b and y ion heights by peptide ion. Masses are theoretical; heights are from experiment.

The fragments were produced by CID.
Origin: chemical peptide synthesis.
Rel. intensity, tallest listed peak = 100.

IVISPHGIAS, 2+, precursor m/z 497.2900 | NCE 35
177.087 1 y2
213.160 31 b2
290.171 1 y3
291.156 1 y6^2
326.244 9 b3
334.672 1 y7^2
347.193 1 y4
352.708 1 b7^2
391.214 45 y8^2
409.250 1 b8^2
413.276 2 b4
440.748 2 y9^2
444.769 16 b9^2
484.251 2 y5
510.329 1 b5
581.304 7 y6
647.388 1 b6
668.336 31 y7
704.409 1 b7
781.420 100 y8
817.493 5 b8
880.489 2 y9
888.530 4 b9

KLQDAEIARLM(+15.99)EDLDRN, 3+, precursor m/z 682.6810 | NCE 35
242.186 5 b2
243.140 1 b4^2
259.140 1 y4^2
289.162 11 y2
343.179 1 b6^2
370.245 3 b3
381.175 1 y6^2
404.189 2 y3
435.240 1 b8^2
485.272 16 b4
511.235 1 y8^2
513.291 4 b9^2
517.273 22 y4
556.309 5 b5
569.833 5 b10^2
589.285 6 y9^2
624.804 10 y10^2
632.300 8 y5
643.350 4 b11^2
685.352 2 b6
707.872 3 b12^2
745.867 15 y12^2
761.342 3 y6
765.385 30 b13^2
781.386 60 y13^2
798.436 10 b7
821.927 5 b14^2
838.899 48 y14^2
869.473 3 b8
879.441 30 b15^2
902.928 78 y15^2
908.378 4 y7
957.491 2 b16^2
959.470 100 y16^2
1021.462 2 y8
1025.574 1 b9
1138.658 1 b10
1177.563 1 y9
1248.600 1 y10
1642.847 1 b14
1757.874 1 b15

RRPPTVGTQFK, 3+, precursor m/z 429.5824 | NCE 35
147.113 11 y1
157.108 1 b2^2
205.635 1 b3^2
211.624 1 y3^2
254.161 4 b4^2
262.147 1 y4^2
290.658 2 y5^2
294.181 16 y2
304.685 4 b5^2
313.210 4 b2
382.730 5 b7^2
410.262 5 b3
433.254 12 b8^2
439.243 1 y8^2
487.769 4 y9^2
497.283 100 b9^2
507.315 1 b4
523.287 2 y4
565.819 1 y10^2
570.817 55 b10^2
580.309 34 y5
608.363 1 b5
679.377 5 y6
707.431 1 b6
764.453 1 b7
780.425 1 y7
865.500 1 b8
877.478 1 y8
974.531 2 y9
993.559 1 b9

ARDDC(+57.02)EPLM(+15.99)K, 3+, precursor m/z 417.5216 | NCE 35
147.113 2 y1
172.090 1 b3^2
204.120 1 y3^2
228.146 1 b2
229.603 1 b4^2
252.646 37 y4^2
294.148 5 y2
309.619 9 b5^2
317.167 1 y5^2
343.172 2 b3
374.140 100 b6^2
397.183 4 y6^2
407.232 4 y3
422.666 1 b7^2
454.696 1 y7^2
458.199 7 b4
479.208 2 b8^2
504.285 93 y4
512.210 1 y8^2
552.726 6 b9^2
590.260 1 y9^2
618.230 8 b5
633.328 6 y5
747.273 13 b6
793.358 1 y6
844.325 1 b7
957.409 1 b8

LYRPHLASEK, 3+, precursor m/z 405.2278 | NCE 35
147.113 19 y1
182.097 1 y3^2
217.132 4 b3^2
265.658 1 b4^2
274.158 15 y5^2
276.155 5 y2
277.155 9 b2
334.187 86 b5^2
342.687 2 y6^2
363.187 29 y3
390.729 72 b6^2
391.214 72 y7^2
426.248 50 b7^2
433.256 9 b3
434.225 89 y4
469.264 80 y8^2
469.764 80 b8^2
530.309 2 b4
534.285 75 b9^2
547.309 65 y5
550.796 100 y9^2
667.367 55 b5
684.367 2 y6
780.452 5 b6
781.420 6 y7
851.489 5 b7
937.521 1 y8
938.521 1 b8

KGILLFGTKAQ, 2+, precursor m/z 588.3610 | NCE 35
186.124 2 b2
218.114 16 y2
263.192 1 b5^2
299.208 14 b3
346.208 13 y3
365.237 1 b7^2
412.292 38 b4
439.261 1 y8^2
447.256 9 y4
479.808 3 b9^2
495.803 1 y9^2
504.278 66 y5
515.326 65 b10^2
524.313 9 y10^2
525.376 66 b5
651.346 100 y6
672.444 52 b6
729.466 10 b7
764.430 58 y7
830.513 26 b8
877.514 31 y8
958.608 56 b9
990.598 10 y9
1029.646 45 b10
1047.620 41 y10

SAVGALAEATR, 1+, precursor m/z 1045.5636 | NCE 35
347.204 100 y3
386.203 17 b5
476.246 22 y4
499.287 25 b6
547.283 31 y5
570.325 38 b7
660.367 28 y6
699.367 39 b8
731.405 38 y7
770.404 29 b9
788.426 52 y8
871.452 19 b10
887.495 54 y9
958.532 23 y10

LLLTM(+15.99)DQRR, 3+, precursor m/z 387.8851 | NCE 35
166.114 1 y2^2
175.119 1 y1
227.175 22 b2
230.143 7 y3^2
287.656 1 y4^2
331.220 1 y2
340.259 1 b3
361.174 1 y5^2
411.698 11 y6^2
441.307 1 b4
459.279 5 y3
468.240 100 y7^2
524.782 18 y8^2
574.306 1 y4
588.343 1 b5
703.370 1 b6